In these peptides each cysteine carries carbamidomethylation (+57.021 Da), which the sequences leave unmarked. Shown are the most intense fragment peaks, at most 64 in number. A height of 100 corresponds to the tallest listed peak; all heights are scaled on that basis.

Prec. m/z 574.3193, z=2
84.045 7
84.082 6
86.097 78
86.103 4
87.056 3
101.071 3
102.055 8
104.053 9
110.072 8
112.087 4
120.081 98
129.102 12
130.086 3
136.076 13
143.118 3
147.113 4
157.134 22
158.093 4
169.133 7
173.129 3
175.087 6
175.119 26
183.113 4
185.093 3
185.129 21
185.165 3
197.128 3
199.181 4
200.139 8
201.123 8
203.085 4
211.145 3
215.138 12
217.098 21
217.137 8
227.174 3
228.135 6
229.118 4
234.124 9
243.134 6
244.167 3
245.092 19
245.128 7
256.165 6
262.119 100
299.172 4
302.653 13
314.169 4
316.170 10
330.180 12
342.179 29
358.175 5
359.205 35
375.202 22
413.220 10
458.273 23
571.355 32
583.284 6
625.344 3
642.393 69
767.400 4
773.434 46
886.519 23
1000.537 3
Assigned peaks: immonium L/I at 86.097; immonium N at 87.056; immonium M at 104.053; immonium R-NH3 at 112.087; immonium F at 120.081; internal-AL-CO at 157.134; y1-NH3 at 158.093; internal-VP-CO at 169.133; y1 at 175.119; internal-PS at 185.093; internal-AL at 185.129; internal-VP at 197.128; internal-NL-CO at 200.139; internal-MA at 203.085; internal-NL at 228.135; a2 at 234.124; b2-NH3 at 245.092; b2 at 262.119; internal-LMA at 316.170; y3-NH3 at 342.179; b3-NH3 at 358.175; y3 at 359.205; b3 at 375.202; y4 at 458.273; y5 at 571.355; y6 at 642.393; y7 at 773.434; y8 at 886.519
Best candidate: FNLMALVPSR
Certainty: 0.99
Modifications: none | Molecular formula: C52H86N14O13S | Intensity explained: 76% | Bonds covered: 7 of 9 | Residues the ladder does not order: F1-N2, P8-S9

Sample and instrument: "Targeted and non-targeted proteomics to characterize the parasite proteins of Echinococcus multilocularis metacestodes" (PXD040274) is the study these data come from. Sample organism: Echinococcus multilocularis. The sample was digested using trypsin. Spectra were acquired by HCD fragmentation.